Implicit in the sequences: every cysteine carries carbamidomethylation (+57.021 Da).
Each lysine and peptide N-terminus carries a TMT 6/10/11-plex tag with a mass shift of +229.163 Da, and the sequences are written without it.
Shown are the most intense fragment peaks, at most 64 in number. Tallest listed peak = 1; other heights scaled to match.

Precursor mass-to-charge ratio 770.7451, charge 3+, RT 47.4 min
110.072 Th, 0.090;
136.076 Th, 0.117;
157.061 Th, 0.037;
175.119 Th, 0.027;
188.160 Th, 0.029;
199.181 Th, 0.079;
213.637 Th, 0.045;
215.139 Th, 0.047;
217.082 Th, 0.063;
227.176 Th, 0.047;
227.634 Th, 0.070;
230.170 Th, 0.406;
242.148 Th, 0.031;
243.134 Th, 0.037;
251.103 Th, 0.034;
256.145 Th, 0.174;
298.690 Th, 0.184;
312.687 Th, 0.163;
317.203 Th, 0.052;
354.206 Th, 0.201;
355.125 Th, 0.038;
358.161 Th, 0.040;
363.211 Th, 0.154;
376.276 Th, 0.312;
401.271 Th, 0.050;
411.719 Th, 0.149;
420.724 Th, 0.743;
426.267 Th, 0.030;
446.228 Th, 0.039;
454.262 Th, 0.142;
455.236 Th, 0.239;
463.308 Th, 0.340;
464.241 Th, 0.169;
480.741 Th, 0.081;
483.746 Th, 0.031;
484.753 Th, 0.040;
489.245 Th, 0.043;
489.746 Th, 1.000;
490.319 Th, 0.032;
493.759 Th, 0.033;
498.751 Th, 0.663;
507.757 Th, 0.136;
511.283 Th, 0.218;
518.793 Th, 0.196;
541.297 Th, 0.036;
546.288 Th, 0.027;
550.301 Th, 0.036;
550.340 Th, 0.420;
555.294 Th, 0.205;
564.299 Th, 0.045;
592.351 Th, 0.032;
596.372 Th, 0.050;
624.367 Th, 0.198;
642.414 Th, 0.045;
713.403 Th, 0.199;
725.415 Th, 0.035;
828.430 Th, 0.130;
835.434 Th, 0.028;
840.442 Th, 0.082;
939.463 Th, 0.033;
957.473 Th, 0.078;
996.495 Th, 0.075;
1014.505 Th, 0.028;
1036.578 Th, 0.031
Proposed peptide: SHGLTDSSLLLEDYSSK
Probability correct: 0.99
PTMs: only the fixed ones
Elemental formula: C95[13C]8H166N22[15N]2O35
Calculated mass: 2309.2157 Da
Share of listed intensity explained: 75%
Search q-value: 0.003
Organism: Mus musculus
Termini: one end was not made by the enzyme
Explained peaks: 420.72 -> b6++; 498.75 -> b8-H2O++; 550.34 -> y3; 230.17 -> cleaved tag; 463.31 -> y2; 376.28 -> y1; 455.24 -> b7-H2O++; 511.28 -> b3; 555.29 -> b9-H2O++; 354.21 -> b5-H2O++; 713.40 -> y4; 624.37 -> b4; 256.15 -> b3++; 464.24 -> b7++; 312.69 -> b4++; 363.21 -> b5++; 411.72 -> b6-H2O++; 454.26 -> b2; 507.76 -> b8++; 828.43 -> y5; 136.08 -> immonium Y; 110.07 -> immonium H; 840.44 -> b6; 199.18 -> int LL-CO; 957.47 -> y6; 996.50 -> b8-H2O; 227.63 -> b2++; 217.08 -> int TD; 317.20 -> b1; 596.37 -> a4; 215.14 -> int LT; 227.18 -> int LL; 564.30 -> b9++; 358.16 -> int LED; 243.13 -> int LE; 725.42 -> b5; 251.10 -> int YS; 939.46 -> y6-H2O; 426.27 -> a2; 1014.51 -> b8

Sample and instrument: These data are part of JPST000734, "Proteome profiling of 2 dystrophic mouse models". This one is from Mus musculus. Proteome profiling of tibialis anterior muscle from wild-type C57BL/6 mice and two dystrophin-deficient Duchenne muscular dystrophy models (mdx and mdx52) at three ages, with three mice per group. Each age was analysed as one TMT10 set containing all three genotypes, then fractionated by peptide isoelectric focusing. Recorded for this sample: strain: C57BL/6 background; material: tibialis anterior muscle; health: mixed: healthy and Duchenne muscular dystrophy models; time: 16 weeks of age; multiplexed genotypes: wild type, mdx, mdx52 (3 mice each); fraction: IEF fraction 51. Proteins were cut into peptides with trypsin. Mass spectrometer: Q Exactive. Fragmentation method: HCD.